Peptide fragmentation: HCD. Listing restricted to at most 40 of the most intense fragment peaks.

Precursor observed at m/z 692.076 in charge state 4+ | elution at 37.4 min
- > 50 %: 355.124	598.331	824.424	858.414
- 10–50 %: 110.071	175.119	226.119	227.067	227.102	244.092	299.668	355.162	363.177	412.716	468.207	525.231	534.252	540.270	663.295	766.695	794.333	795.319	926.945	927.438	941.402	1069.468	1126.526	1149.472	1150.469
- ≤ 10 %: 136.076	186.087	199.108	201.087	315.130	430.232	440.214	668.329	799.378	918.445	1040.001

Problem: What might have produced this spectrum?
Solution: {"(pyro)-QDQLGYPQHPGLNAHGAAQMQPMHR": "high"}

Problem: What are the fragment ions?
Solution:
  355.124 b3
  858.414 y16^2
  540.270 y4
  525.231 b5
  927.438 y7
  468.207 b4
  110.071 immonium H
  766.695 y21^3
  363.177 PQH internal
  175.119 y1
  1126.526 y10
  926.945 y17^2
  227.067 b2
  440.214 a4
  668.329 y5
  799.378 y6
  136.076 immonium Y

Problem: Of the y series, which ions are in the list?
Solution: y1, y4, y5, y6, y7, y10, y16, y17 and y21.

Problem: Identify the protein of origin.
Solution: Transcription factor SOX-2 (SOX2, P48431), residues 175 to 199.

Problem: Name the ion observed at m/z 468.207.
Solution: Identity of m/z 468.207: b4 - the first 4 residues (QDQL), charge 1+.